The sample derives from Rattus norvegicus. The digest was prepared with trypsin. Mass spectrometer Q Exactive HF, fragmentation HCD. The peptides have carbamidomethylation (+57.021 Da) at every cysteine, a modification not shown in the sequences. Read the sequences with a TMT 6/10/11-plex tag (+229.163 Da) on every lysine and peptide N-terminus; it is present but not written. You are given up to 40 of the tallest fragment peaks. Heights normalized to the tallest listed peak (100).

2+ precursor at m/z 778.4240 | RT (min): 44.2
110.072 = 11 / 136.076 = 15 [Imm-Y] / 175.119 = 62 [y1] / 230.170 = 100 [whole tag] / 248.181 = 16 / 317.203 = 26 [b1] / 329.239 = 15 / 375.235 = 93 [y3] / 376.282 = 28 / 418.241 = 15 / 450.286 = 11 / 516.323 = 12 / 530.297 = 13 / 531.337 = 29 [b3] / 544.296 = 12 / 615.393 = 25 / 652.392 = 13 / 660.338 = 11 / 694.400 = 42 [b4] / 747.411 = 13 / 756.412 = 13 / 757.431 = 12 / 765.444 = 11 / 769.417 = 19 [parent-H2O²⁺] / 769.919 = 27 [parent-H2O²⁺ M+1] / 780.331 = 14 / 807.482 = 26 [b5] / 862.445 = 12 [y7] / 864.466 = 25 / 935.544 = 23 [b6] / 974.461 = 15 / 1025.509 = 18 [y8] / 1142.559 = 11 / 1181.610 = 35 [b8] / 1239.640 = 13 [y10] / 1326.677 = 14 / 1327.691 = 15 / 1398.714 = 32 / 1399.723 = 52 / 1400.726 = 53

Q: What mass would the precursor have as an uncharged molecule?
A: The m/z less the proton mass (1.00728), all multiplied by 2, is 1554.833 Da.

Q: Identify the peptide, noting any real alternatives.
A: STLYLQMDSLR - 0.99

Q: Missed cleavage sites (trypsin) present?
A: The peptide contains none.

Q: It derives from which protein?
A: LOC367586 protein (LOC367586, Q5M7V3), residues 96 to 106 (shared; other genes: 23).

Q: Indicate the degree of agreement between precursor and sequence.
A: The deviation from the calculated m/z of 778.4212 is +3.6 ppm.

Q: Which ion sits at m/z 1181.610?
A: What appears at m/z 1181.610 is b8, namely the first 8 residues (STLYLQMD), charge 1+.